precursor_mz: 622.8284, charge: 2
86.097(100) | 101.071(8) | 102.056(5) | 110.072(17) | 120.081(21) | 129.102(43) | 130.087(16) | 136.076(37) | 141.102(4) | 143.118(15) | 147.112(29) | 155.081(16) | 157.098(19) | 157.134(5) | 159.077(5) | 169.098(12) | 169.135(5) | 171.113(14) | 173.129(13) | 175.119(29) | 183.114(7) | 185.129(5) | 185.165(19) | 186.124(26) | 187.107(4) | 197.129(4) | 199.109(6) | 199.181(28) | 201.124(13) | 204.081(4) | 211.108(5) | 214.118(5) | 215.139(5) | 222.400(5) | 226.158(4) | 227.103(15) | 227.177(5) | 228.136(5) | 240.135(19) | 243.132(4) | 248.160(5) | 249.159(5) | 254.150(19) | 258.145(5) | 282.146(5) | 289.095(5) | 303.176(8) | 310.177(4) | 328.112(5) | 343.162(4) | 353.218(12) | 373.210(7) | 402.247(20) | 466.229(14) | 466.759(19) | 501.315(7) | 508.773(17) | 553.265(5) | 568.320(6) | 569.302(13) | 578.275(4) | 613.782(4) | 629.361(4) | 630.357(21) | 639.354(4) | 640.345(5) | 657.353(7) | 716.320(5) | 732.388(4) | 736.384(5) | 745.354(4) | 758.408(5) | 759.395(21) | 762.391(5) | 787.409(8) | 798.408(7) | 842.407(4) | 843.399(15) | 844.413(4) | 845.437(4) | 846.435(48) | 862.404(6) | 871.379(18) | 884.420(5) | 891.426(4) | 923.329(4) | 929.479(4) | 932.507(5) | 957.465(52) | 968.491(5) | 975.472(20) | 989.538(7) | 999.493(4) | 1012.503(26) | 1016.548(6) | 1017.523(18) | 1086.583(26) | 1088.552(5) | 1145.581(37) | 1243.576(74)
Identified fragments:
* 175.119 = y1
* 303.176 = y2
* 402.247 = y3
* 501.315 = y4
* 630.357 = y5
* 759.395 = y6
* 846.435 = y7
* 975.472 = y8
* 1088.552 = y9
* 1145.581 = y10
* 157.098 = b2
* 843.399 = b8
* 957.465 = y8-H2O
* 129.102 = a2
* 86.097 = imm. L/I
* 101.071 = imm. Q
* 102.056 = imm. E
Best candidate: VGLT[Formyl]SEEVVQR
Probability correct: 0.85
Modifications: formylation on T4; Formula: C52H89N15O20; Calculated monoisotopic mass: 1243.6408 Da; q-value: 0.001; Protein: Plasma membrane ATPase (SMACR_02399, A0A8S8ZI81); Residues: 88-98; Taxon: Sordaria macrospora; Precursor neutral mass: 1243.642 Da; Residues whose order the peaks leave open: none

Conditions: Sample: Sordaria macrospora. Proteins were cut into peptides with trypsin. MS instrument: Q Exactive HF. Peaks come from MaxQuant's processed lists, in which most multiply charged fragments are given as 1+.